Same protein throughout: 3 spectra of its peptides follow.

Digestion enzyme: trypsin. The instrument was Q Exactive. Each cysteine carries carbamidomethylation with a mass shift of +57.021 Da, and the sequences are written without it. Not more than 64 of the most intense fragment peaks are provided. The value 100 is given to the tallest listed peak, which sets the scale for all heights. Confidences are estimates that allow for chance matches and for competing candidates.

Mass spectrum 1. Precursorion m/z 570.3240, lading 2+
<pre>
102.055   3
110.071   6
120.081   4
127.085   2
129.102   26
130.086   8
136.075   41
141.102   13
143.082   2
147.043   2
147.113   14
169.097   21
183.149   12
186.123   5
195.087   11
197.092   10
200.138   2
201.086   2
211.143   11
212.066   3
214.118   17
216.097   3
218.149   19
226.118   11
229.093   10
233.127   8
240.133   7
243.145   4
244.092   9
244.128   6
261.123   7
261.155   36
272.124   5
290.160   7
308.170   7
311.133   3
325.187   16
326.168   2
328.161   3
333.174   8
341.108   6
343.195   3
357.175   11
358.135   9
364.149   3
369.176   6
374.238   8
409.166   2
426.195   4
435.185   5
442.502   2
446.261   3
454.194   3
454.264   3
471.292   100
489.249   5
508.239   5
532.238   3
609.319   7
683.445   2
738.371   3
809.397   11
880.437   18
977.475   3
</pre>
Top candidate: VNNELVPLNK (confidence 0.99)
Peak annotations:
147.113 y1
261.155 y2
374.238 y3
471.292 y4
683.445 y6
214.118 b2
328.161 b3
129.102 y1-H2O
130.086 y1-NH3
243.145 y2-H2O
244.128 y2-NH3
454.264 y4-NH3
197.092 b2-NH3
311.133 b3-NH3
186.123 a2
325.187 int(PLN)
357.175 int(NEL)
358.135 int(NNE)
102.055 imm E
Further peaks fit a co-eluting peptide: YPAAEYIDAK, charge 2, m/z 570.78; its peaks: y2 218.149, b2 261.123, y3 333.174, y4 446.261, b5 532.238, y5 609.319, y6 738.371, y8 880.437

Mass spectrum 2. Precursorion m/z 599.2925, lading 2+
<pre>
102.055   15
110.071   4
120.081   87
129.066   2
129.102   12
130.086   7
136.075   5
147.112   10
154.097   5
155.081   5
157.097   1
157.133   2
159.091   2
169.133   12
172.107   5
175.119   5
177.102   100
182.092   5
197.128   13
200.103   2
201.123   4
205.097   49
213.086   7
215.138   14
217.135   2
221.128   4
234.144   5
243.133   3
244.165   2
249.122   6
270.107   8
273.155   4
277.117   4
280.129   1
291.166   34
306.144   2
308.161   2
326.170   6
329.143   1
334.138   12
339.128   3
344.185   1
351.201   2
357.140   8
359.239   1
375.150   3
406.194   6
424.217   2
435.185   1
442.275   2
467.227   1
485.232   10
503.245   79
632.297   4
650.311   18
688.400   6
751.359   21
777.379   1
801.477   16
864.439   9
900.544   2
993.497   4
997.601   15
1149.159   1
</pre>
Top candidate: GFEITFPDGSK (confidence 0.99)
Peak annotations:
147.112 y1
234.144 y2
291.166 y3
406.194 y4
503.245 y5
650.311 y6
751.359 y7
864.439 y8
993.497 y9
205.097 b2
334.138 b3
129.102 y1-H2O
130.086 y1-NH3
273.155 y3-H2O
485.232 y5-H2O
632.297 y6-H2O
424.217 y8-NH3^2+
177.102 a2
306.144 a3
197.128 int(IT-H2O)
213.086 int(PD)
215.138 int(IT)
221.128 int(TF-CO)
243.133 int(EI)
249.122 int(TF)
270.107 int(PDG)
277.117 int(FE)
357.140 int(PDGS)
102.055 imm E
120.081 imm F
Further peaks fit a co-eluting peptide: QAPVLSLEALR, charge 2, m/z 598.85; its peaks: y1 175.119, b2 200.103, y3 359.239, y6 688.400, y7 801.477, y8 900.544, y9 997.601

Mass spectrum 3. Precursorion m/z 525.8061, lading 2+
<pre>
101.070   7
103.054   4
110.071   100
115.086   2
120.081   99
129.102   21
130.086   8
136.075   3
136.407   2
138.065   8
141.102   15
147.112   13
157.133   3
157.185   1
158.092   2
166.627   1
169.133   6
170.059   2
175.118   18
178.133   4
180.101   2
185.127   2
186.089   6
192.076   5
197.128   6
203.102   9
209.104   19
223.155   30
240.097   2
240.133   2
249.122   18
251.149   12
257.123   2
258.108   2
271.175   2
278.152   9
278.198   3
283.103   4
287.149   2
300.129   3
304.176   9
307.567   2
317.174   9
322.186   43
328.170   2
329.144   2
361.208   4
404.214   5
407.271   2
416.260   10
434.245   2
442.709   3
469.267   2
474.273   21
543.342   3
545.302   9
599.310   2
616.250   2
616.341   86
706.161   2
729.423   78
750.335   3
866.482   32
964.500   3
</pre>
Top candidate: LAHIAEQIR (confidence 0.99)
Peak annotations:
175.118 y1
416.260 y3
545.302 y4
616.341 y5
729.423 y6
866.482 y7
469.267 y8^2+
185.127 b2
322.186 b3
158.092 y1-NH3
271.175 y2-NH3
599.310 y5-NH3
304.176 b3-H2O
157.133 a2
209.104 int(AH)
223.155 int(HI-CO)
240.097 int(EQ-H2O)
251.149 int(HI)
258.108 int(EQ)
329.144 int(AEQ)
101.070 imm Q
110.071 imm H

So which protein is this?
AAA+ ATPase domain-containing protein (HMPREF9195_02261, A0AA87NSS3, Treponema medium).

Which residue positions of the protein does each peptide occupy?
GFEITFPDGSK (3-13), VNNELVPLNK (41-50), LAHIAEQIR (271-279).

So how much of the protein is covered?
They account for 30 of the protein's 550 residues (5%).